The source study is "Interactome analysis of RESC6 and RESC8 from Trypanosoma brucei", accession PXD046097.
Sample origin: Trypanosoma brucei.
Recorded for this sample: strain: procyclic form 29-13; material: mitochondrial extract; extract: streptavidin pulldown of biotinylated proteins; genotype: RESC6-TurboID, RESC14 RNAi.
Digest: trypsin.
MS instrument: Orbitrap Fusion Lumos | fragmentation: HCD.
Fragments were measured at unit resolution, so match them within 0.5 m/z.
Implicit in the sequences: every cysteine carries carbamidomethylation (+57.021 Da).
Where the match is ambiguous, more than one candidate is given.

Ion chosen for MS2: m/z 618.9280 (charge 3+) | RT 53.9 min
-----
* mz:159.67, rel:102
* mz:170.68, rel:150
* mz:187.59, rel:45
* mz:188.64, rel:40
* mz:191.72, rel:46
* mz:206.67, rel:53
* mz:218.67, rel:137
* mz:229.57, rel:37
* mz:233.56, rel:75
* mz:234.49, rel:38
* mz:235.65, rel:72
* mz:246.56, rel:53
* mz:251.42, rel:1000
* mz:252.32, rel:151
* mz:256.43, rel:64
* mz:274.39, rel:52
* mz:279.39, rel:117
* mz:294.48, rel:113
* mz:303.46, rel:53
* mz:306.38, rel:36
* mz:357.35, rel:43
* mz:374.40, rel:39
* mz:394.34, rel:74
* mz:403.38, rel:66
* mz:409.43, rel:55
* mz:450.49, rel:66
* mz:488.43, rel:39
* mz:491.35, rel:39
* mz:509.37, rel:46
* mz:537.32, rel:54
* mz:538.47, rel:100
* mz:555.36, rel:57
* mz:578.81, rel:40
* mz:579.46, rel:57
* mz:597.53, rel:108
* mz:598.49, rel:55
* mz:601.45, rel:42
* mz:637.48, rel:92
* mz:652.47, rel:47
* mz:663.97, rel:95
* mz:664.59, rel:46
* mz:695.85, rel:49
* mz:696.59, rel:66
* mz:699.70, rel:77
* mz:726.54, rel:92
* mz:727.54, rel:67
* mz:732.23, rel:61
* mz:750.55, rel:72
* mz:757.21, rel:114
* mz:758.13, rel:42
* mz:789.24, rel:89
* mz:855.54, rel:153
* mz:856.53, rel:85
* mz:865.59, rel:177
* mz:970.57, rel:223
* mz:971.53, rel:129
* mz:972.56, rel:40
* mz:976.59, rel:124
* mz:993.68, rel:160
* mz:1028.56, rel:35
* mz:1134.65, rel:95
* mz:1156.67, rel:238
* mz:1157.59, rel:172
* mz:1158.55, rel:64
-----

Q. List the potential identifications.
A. DYDASM[+15.9949]WDEEFFRK
ID confidence: almost certain, 99%

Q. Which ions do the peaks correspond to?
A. 303.46 (y2); 450.49 (y3); 597.53 (y4); 726.54 (y5); 855.54 (y6); 970.57 (y7); 1156.67 (y8); 578.81 (y8++); 652.47 (y9++); 695.85 (y10++); 789.24 (y12++); 394.34 (b3); 251.42 (a2); 598.49 (y4 iso1); 856.53 (y6 iso1); 971.53 (y7 iso1); 1157.59 (y8 iso1)

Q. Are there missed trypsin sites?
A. 1 altogether: after R13.

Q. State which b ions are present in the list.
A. b3.

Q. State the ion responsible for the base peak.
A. What appears at m/z 251.42 is a2, namely the first 2 residues (DY), charge 1+, minus CO.

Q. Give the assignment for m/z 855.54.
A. What appears at m/z 855.54 is y6, namely the last 6 residues (EEFFRK), charge 1+.